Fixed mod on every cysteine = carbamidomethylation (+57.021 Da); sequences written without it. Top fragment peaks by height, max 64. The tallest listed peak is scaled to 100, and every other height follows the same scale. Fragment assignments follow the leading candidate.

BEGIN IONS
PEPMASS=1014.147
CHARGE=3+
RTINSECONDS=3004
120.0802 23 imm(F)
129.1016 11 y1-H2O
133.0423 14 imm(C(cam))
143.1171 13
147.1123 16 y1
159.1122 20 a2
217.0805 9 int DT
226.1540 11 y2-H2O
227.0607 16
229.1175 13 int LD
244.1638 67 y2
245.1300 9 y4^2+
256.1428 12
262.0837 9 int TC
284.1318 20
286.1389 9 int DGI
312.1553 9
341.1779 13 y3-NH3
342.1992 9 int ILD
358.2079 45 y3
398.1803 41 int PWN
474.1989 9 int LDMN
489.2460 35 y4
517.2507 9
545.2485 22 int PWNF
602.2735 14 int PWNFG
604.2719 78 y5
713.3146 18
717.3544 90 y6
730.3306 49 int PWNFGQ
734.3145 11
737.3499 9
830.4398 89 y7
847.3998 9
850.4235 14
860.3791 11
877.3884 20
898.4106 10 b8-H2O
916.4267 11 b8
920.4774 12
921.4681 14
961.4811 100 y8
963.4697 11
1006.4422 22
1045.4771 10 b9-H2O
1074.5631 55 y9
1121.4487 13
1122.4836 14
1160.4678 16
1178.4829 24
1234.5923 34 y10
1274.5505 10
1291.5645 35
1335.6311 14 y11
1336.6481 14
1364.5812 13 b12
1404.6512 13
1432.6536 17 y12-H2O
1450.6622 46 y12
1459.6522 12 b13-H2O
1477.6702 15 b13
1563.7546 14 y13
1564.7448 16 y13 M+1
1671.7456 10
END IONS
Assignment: SVPWNFGQFEDGILDTCLMLLDMNPK (high)
Modified residues: only the fixed ones | Elemental formula: C136H206N32O41S3 | Theoretical neutral mass: 3039.4180 Da | Matched intensity: 74% | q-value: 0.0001 | Source protein: Protein-glutamine gamma-glutamyltransferase 2 (Tgm2, P21981) | Location: 177-202 | Order not fixed by the main ion series: S1-Q8, F9-G12

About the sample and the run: Species: Mus musculus. Proteomic profiling of mouse tumor and tissue samples after treatment with the oncolytic Jurona virus in hepatocellular carcinoma models. Treated tumors are compared with PBS-injected controls, and some groups also received anti-PD-1. FFPE tissue deparaffinized with xylene, lysed in SDS, FASP digestion with trypsin; C18 nanoLC 60 min gradient; Orbitrap Exploris 480, DDA, HCD. Experimental condition: extract: FFPE tissue, SDS lysis, FASP trypsin digestion. The protease used was trypsin. Tandem mass spectra were obtained on Orbitrap Exploris 480.